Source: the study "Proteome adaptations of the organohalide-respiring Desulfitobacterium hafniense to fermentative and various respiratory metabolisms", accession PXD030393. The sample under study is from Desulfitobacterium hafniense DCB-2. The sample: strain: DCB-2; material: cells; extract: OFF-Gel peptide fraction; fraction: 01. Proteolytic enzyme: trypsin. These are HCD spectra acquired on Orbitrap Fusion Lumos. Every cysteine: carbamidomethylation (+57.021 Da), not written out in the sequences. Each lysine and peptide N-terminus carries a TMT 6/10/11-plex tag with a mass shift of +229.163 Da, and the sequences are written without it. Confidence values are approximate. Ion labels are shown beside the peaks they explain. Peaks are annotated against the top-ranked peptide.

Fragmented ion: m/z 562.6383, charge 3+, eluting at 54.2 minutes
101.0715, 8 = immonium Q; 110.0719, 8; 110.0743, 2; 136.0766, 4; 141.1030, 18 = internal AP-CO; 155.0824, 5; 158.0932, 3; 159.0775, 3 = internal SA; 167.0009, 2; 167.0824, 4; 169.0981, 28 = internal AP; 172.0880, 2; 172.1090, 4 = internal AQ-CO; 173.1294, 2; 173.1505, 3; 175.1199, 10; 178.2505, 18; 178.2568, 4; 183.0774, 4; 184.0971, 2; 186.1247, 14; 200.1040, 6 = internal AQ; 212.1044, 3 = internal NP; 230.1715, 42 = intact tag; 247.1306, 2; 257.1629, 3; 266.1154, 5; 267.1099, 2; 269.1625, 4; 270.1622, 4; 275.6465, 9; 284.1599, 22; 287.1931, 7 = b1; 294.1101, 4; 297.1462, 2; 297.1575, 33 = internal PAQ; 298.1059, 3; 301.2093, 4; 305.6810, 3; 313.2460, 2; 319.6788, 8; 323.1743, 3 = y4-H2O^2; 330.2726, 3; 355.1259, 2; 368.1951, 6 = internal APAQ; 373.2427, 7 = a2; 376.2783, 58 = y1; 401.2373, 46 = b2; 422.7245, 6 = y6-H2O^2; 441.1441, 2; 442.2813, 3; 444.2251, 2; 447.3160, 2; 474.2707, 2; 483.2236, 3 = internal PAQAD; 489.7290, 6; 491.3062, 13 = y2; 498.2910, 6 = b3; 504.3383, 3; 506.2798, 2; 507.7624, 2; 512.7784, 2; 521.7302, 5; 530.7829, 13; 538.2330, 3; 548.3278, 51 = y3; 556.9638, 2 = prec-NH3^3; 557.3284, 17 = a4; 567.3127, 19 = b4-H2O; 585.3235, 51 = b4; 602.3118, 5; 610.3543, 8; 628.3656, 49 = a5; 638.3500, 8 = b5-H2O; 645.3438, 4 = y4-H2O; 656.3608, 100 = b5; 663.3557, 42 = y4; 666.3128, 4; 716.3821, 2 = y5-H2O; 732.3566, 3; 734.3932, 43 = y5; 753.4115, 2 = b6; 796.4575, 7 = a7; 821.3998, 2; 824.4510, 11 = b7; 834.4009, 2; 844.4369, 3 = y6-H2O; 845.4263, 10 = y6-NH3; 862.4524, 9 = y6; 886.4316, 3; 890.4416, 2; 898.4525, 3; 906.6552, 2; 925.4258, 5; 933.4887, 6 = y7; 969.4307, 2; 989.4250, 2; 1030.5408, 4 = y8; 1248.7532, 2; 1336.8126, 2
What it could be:
#1 GNPSAPAQADGDK | very high, 99%
Chemical formula: C65[13C]8H118N18[15N]2O25 | Monoisotopic mass: 1684.8786 Da | Explained intensity: 74% | Cleavages seen: 12 of 12 | Cleavage: one end was not made by the enzyme